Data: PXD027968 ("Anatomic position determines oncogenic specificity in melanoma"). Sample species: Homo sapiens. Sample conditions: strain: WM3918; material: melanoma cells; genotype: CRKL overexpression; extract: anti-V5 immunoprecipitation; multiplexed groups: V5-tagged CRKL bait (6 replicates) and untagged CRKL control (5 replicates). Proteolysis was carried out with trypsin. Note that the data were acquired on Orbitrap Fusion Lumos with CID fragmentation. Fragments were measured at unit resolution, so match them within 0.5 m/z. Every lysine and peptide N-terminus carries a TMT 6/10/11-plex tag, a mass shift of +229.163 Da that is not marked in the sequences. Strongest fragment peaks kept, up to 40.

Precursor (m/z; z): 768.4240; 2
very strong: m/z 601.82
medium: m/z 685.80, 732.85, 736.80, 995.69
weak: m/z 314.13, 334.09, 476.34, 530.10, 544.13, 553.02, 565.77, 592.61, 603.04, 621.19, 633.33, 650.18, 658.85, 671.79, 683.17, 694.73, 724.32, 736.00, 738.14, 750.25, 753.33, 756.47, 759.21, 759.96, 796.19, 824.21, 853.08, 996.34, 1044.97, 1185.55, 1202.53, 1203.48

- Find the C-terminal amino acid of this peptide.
  Phenylalanine, F.

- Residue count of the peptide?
  Residues: 12.

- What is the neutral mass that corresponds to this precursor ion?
  (m/z − 1.00728) × 2 = 1534.833 Da.

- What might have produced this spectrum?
  GSRPLLSFDPAF
Confidence in the match: 0.99

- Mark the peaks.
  [(601.82, "b9++"), (685.80, "b11++"), (1202.53, "b9"), (759.21, "precursor-H2O++"), (650.18, "b10++"), (683.17, "y6"), (1203.48, "b9 M+1")]

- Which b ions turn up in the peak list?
  b9, b10 and b11.

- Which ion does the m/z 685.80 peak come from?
  m/z: 685.80 | Ion: b11++ | Description: the first 11 residues (GSRPLLSFDPA), charge 2+

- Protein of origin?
  Ribosome biogenesis protein BRX1 homolog (BRIX1, Q8TDN6), residues 161 to 172.